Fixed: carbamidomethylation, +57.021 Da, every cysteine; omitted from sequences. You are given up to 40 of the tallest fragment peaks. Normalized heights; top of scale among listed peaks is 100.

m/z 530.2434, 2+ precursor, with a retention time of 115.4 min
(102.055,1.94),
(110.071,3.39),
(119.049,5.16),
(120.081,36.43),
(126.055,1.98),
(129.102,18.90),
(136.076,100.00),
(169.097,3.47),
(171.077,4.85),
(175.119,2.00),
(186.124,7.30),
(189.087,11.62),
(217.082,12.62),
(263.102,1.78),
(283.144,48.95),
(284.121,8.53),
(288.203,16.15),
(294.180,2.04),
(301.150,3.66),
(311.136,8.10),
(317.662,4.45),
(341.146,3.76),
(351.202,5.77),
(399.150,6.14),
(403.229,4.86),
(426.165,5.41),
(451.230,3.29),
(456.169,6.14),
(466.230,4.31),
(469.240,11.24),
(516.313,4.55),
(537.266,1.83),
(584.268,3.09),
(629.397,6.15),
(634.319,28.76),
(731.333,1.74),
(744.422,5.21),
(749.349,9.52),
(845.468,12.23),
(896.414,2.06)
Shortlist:
#1 YFDPAN[Deamidated]GKF (confidence 99%)
Mods: deamidation on N6 | Calculated monoisotopic mass: 1058.4709 Da | Error: +1.3 ppm | Intensity explained: 69% | Bond coverage: 7 of 8 | Organism: Homo sapiens
Fragment matches:
120.081  imm. F
136.076  imm. Y
169.097  int(PA)
186.124  int(GK)
263.102  int(FD)
283.144  a(2)
294.180  y(2)
301.150  int(N[Deamidated]GK)
311.136  b(2)
317.662  y(6)²⁺
341.146  int(PAN[Deamidated]G)
351.202  y(3)
399.150  int(DPAN[Deamidated])
426.165  b(3)
466.230  y(4)
469.240  int(PAN[Deamidated]GK)
537.266  y(5)
634.319  y(6)
731.333  y(7)-H2O
749.349  y(7)
896.414  y(8)

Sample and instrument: The sample originates from Homo sapiens. The spectra were recorded with HCD fragmentation.